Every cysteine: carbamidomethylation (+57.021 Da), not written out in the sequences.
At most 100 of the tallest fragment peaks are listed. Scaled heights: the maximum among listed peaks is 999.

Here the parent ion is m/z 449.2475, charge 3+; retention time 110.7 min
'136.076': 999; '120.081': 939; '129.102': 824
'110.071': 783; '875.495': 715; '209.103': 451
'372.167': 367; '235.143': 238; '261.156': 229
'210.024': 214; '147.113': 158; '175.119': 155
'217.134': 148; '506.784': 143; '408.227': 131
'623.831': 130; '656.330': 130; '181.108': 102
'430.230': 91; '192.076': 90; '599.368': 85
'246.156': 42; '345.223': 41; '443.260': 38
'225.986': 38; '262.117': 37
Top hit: VYAHPSGLIFNK
Certainty: near certain
Next best: -
Monoisotopic mass: 1344.7190 Da
Mass error: +1.2 ppm
Cleavages seen: 6 of 11
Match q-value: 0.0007
Order not shown by the fragments: Y2-A3, P5-I9
Peak identities:
| m/z | ion |
|---|---|
| 110.071 | immonium H |
| 120.081 | immonium F |
| 129.102 | y1-H2O+ |
| 136.076 | immonium Y |
| 147.113 | y1+ |
| 181.108 | internal AH-CO |
| 209.103 | internal AH |
| 235.143 | a2+ |
| 261.156 | y2+ |
| 262.117 | internal FN |
| 372.167 | internal YAH |
| 408.227 | y3+ |
| 506.784 | y9++ |
| 623.831 | y11++ |
| 875.495 | y8+ |

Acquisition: Source species: Pseudomonas putida KT2440. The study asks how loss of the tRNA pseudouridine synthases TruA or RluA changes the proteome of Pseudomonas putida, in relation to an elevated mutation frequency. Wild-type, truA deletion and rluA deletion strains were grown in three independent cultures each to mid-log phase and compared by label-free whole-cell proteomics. Sample details: strain: PaW85 (KT2440 isogenic); material: whole cells; genotype: truA deletion; medium: M9 glucose + casamino acids; time: mid-log phase. Digestion protease: trypsin. The peptides were measured on LTQ Orbitrap XL.